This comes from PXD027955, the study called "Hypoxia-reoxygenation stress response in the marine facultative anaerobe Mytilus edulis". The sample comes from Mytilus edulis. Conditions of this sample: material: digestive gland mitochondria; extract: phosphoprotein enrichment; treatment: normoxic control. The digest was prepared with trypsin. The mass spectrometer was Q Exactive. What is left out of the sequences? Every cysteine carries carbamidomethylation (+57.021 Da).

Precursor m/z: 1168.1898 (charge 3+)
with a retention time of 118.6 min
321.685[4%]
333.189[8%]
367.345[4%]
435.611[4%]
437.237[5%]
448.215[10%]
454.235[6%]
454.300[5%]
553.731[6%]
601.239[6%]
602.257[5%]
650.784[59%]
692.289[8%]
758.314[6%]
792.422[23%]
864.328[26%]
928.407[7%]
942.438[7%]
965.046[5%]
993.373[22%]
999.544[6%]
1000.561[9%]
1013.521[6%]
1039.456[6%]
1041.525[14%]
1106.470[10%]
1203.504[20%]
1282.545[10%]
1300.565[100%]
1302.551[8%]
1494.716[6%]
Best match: LGLGIDEEDVPVEQTTTEEM[+15.9949]PPLEGDEDDASR 0.90
Molecular formula: C144H228N36O63S | Monoisotopic mass: 3501.5465 Da | Precursor error: +0.3 ppm | Explained intensity: 76% | Cleavages seen: 12 of 31 | Source protein: HSP90A (MEDL_57432, A0A8S3UNI6) | Protein's organism: Mytilus edulis | Neutral mass: 3501.548 Da
Peak assignments: [(333.189, "y3"), (437.237, "internal PPLE"), (448.215, "y4"), (454.300, "b5"), (553.731, "y10²⁺"), (602.257, "y11²⁺"), (650.784, "y12²⁺"), (692.289, "y6"), (864.328, "y8"), (942.438, "b9"), (993.373, "y9"), (1041.525, "b10"), (1106.470, "y10"), (1203.504, "y11"), (1282.545, "y12-H2O"), (1300.565, "y12"), (1494.716, "b14")]